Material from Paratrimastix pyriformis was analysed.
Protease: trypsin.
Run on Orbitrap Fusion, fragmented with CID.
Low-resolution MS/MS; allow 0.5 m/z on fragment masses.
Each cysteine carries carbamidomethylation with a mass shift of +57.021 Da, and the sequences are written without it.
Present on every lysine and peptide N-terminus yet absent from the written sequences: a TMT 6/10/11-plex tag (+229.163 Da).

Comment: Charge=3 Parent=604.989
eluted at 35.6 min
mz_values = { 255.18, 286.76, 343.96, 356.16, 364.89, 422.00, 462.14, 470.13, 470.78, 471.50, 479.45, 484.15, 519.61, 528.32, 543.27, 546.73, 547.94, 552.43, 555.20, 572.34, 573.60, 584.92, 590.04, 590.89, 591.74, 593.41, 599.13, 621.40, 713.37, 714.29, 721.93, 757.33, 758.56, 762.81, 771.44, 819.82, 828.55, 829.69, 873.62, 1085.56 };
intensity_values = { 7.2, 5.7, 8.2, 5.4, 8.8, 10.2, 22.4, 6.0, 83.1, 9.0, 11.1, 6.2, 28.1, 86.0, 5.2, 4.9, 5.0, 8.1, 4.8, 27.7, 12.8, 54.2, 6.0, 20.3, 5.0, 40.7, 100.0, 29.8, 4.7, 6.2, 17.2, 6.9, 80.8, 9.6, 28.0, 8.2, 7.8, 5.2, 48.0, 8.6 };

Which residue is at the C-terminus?
R = arginine.

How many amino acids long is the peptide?
15 residues long.

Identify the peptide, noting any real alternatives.
  RADRPDDGSATAVPR 0.99

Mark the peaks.
y2-NH3+ = 255.18; b3++ = 286.76; b4++ = 364.89; b6++ = 470.78; b7-H2O++ = 519.61; b7++ = 528.32; b8-H2O++ = 547.94; b3+ = 572.34; precursor-H2O+++ = 599.13; y12++ = 621.40; y14++ = 714.29; b12++ = 721.93; y8+ = 758.56; b13-H2O++ or b13-NH3++ = 762.81; b13++ = 771.44; b14++ = 819.82; y9+ = 873.62; y11+ = 1085.56